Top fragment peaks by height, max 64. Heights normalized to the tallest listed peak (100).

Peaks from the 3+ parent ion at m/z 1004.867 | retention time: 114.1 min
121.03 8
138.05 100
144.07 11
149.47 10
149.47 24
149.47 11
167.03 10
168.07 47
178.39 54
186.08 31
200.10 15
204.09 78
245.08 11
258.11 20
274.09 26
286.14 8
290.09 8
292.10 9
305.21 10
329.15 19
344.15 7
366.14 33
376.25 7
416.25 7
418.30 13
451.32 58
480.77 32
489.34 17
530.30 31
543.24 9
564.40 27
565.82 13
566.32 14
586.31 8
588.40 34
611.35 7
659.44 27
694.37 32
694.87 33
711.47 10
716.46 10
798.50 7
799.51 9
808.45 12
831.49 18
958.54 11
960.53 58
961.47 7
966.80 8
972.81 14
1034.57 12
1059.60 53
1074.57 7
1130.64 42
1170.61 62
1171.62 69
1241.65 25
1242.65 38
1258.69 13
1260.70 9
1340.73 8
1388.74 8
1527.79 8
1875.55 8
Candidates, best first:
1. [+304.2071]-AIVAGDEVAQEVDAVAPDC[+57.0215]SFLK[+304.2071] - 0.99
PTMs: a TMTpro tag on the N-terminus, carbamidomethylation on C19 and a TMTpro tag on K23; Calculated monoisotopic mass: 3011.5771 Da; Cleavages seen: 18 of 22; Protein: Acyl-coenzyme A synthetase ACSM2, mitochondrial (Acsm2, Q8K0L3); Residues the ladder does not order: E11-A14, P17-D18
Peak annotations: y1+ 451.32, y2+ 564.40, y3+ 711.47, y4+ 798.50, y5+ 958.54, y7+ 1170.61, y8+ 1241.65, y9+ 1340.73, b1+ 376.25, b2+ 489.34, b3+ 588.40, b4+ 659.44, b5+ 716.46, b6+ 831.49, b7+ 960.53, b8+ 1059.60, b9+ 1130.64, b10+ 1258.69, int(VDA) 286.14, int(AQE) 329.15, int(DEV) 344.15, tag ion 305.21, y7+ isotope 1171.62

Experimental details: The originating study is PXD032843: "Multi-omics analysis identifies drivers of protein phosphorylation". organism=Mus musculus. Sample conditions: strain: Collaborative Cross strains (mixed in multiplex); material: kidney; treatment: fasted 6 hours; extract: Fe-NTA phosphopeptide enrichment; multiplexed samples: male and female mice of 58 Collaborative Cross strains plus pooled reference. Protease: trypsin. Fragmentation was done with HCD.